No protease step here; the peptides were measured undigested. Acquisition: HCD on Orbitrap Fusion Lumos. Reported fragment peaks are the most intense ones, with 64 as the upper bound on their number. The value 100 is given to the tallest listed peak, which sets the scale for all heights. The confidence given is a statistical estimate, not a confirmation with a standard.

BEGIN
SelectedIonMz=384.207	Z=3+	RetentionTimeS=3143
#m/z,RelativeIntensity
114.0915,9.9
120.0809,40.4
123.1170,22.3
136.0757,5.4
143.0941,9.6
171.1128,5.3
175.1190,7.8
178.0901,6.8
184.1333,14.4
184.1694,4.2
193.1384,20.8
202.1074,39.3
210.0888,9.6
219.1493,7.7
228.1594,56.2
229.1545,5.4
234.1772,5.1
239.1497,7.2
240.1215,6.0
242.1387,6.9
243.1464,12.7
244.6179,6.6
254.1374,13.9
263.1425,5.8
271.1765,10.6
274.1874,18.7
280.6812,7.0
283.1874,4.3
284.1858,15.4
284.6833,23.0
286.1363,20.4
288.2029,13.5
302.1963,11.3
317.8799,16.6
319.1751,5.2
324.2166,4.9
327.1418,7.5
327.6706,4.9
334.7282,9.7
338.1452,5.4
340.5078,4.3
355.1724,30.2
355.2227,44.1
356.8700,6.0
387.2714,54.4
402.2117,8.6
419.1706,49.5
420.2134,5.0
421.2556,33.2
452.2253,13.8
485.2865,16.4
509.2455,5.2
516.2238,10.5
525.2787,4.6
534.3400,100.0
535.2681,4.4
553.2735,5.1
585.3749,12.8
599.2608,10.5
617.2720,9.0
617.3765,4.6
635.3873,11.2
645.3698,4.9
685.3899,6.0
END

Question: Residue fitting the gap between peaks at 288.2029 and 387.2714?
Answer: Peak-to-peak difference 99.0685; matches valine (V), residue mass 99.0684.

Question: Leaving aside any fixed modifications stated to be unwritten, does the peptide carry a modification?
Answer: Yes, the peptide is modified: oxidation on M1.

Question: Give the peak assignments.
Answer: y4 at 534.34, y3 at 387.27, b3 at 419.17, imm. F at 120.08, b3-CH4SO at 355.17, b2-H2O at 286.14, b4-CH4SO at 452.23, y2 at 288.20, y5 at 635.39, y2-NH3 at 271.18, b4 at 516.22, b5-H2O at 599.26, y1-H2O at 114.09, b3++ at 210.09, b5 at 617.27, b5-CH4SO at 553.27, y5-H2O at 617.38

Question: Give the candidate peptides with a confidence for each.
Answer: M(ox)RDPTFVRL, firm

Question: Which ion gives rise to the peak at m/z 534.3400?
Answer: The ion y4 gives the peak at m/z 534.3400; it corresponds to the last 4 residues (FVRL), charge 1+.

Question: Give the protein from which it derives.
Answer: Probable ATP-dependent RNA helicase DDX20 (DDX20, Q9UHI6), residues 258 to 266.

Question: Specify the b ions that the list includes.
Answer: b3, b4 and b5.